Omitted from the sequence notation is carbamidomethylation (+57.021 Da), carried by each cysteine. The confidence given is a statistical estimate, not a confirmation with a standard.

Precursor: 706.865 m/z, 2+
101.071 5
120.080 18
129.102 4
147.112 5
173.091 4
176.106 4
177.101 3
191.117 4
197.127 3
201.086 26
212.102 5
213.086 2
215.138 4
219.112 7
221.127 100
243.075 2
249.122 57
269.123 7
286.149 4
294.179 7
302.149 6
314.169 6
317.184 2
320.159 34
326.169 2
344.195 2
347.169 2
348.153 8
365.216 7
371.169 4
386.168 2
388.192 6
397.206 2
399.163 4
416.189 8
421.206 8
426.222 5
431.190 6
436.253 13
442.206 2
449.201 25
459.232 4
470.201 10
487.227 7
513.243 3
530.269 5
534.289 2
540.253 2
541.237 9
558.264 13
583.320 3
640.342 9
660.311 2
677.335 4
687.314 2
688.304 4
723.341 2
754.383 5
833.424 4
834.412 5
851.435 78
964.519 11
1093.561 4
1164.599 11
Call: TFAEIPNGFAAFK
Posterior probability: 0.99
Mods: none
Molecular formula: C68H97N15O18
Theoretical neutral mass: 1411.7136 Da
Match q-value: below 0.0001
Neutral mass: 1411.715 Da
Residues whose order the peaks leave open: T1-F2
Annotated peaks:
147.112  y1+
294.179  y2+
365.216  y3+
436.253  y4+
583.320  y5+
640.342  y6+
754.383  y7+
851.435  y8+
426.222  y8++
964.519  y9+
1093.561  y10+
1164.599  y11+
249.122  b2+
320.159  b3+
449.201  b4+
129.102  y1-H2O+
834.412  y8-NH3+
302.149  b3-H2O+
431.190  b4-H2O+
221.127  a2+
421.206  a4+
173.091  internal AE-CO
191.117  internal FA-CO
201.086  internal AE
212.102  internal PN
219.112  internal FA
269.123  internal PNG
314.169  internal AEI
347.169  internal GFAA
348.153  internal FAE
416.189  internal PNGF
487.227  internal PNGFA
558.264  internal PNGFAA
120.080  imm. F

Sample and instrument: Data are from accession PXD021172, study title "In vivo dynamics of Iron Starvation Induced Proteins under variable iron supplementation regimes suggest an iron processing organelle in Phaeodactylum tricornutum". Organism of origin: Phaeodactylum tricornutum. The sample: material: cells. enzyme=trypsin. Instrument = Q Exactive Plus.